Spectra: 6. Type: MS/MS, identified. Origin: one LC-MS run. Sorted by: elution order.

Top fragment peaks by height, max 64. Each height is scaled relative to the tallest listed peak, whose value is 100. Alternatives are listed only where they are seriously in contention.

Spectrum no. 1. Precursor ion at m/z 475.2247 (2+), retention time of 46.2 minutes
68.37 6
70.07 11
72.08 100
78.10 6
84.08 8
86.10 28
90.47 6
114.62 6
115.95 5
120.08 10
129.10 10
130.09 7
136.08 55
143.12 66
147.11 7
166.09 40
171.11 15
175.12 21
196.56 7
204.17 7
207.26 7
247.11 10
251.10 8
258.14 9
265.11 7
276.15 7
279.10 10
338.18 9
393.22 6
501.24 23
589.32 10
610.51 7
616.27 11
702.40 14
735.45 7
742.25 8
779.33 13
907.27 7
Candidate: AVYDYYR (0.99)
Mods: none
Stretches of unproven order: A1-V2
Assignments: 72.08 is immonium V, 136.08 is immonium Y, 143.12 is a(2), 171.11 is b(2), 175.12 is y(1), 251.10 is int. YD-CO, 279.10 is int. YD, 338.18 is y(2), 501.24 is y(3), 616.27 is y(4), 779.33 is y(5)

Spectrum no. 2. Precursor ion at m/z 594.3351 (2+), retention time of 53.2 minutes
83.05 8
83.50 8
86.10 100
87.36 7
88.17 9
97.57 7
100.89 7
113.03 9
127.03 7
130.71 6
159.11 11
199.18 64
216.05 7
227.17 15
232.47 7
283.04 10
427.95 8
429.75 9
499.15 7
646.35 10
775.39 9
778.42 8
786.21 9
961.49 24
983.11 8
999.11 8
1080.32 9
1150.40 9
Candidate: IISVEGNLASGK (0.90)
Mods: none
Stretches of unproven order: S3-V4, G6-K12
Assignments: 86.10 is immonium L/I, 199.18 is a(2), 227.17 is b(2), 646.35 is y(7), 775.39 is y(8), 961.49 is y(10)

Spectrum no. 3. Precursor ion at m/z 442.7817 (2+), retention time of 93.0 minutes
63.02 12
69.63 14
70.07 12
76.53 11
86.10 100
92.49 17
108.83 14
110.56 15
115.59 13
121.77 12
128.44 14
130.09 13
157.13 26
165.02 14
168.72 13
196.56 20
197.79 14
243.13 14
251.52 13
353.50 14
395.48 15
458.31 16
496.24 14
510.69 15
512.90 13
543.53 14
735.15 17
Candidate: EILALLGR (0.90)
Mods: none
Stretches of unproven order: E1-I2, L3-A4, L5-R8
Assignments: 86.10 is immonium L/I, 243.13 is b(2), 458.31 is y(4)

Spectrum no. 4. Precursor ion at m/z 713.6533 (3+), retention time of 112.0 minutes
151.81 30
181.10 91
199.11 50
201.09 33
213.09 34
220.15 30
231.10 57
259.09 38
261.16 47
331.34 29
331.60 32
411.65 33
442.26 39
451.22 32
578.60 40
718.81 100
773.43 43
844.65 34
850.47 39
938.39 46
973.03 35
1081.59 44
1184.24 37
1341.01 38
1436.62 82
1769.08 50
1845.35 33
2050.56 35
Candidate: EEFPTVPYTHWDFNDNK (0.90)
Mods: none
Stretches of unproven order: P4-V6, P7-H10, W11-D15, N16-K17
Assignments: 231.10 is a(2), 259.09 is b(2), 261.16 is y(2), 578.60 is y(14)³⁺, 718.81 is y(11)²⁺, 938.39 is y(7), 1436.62 is y(11)

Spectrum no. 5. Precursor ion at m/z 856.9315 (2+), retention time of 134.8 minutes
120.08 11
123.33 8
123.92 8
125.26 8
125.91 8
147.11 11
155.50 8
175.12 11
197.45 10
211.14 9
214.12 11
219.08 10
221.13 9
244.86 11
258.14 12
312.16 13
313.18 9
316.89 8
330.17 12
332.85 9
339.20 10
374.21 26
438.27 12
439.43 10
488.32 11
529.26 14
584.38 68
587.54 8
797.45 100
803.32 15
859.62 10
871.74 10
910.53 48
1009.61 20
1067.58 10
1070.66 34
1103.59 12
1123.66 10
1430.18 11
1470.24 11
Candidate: DMDDLNVLPPDVLTR (0.90)
Mods: none
Stretches of unproven order: D1-L5, P9-D11, V12-T14
Assignments: 175.12 is y(1), 219.08 is a(2), 312.16 is int. PDV, 488.32 is y(4), 797.45 is y(7), 803.32 is b(7), 910.53 is y(8), 1009.61 is y(9), 1123.66 is y(10)

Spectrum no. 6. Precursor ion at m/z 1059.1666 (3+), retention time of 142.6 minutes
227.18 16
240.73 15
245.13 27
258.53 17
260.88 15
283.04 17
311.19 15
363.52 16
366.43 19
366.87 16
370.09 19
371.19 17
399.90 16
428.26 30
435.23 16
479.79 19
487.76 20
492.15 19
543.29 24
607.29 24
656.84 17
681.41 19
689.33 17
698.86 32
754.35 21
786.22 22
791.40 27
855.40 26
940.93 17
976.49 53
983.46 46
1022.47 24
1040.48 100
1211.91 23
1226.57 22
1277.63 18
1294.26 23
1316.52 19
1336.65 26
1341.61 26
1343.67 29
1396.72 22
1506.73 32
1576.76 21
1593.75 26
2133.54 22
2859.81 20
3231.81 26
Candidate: ISPFVSHNFSNLYSLENWGGATFDVAM(ox)R (0.90)
Mods: oxidation on M27
Stretches of unproven order: I1-L12, S14-N17, G20-A21, D24-R28
Assignments: 428.26 is y(4)-CH4SO, 543.29 is y(5)-CH4SO, 607.29 is y(5), 754.35 is y(6), 791.40 is y(7)-CH4SO, 855.40 is y(7), 976.49 is y(10)-CH4SO, 983.46 is y(9), 1022.47 is y(10)-H2O, 1040.48 is y(10), 1226.57 is y(11), 1343.67 is b(12), 1506.73 is b(13)

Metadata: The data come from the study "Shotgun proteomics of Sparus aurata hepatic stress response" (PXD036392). Organism(s): Sparus aurata. The peptides result from digestion with trypsin. Data acquired on Q Exactive.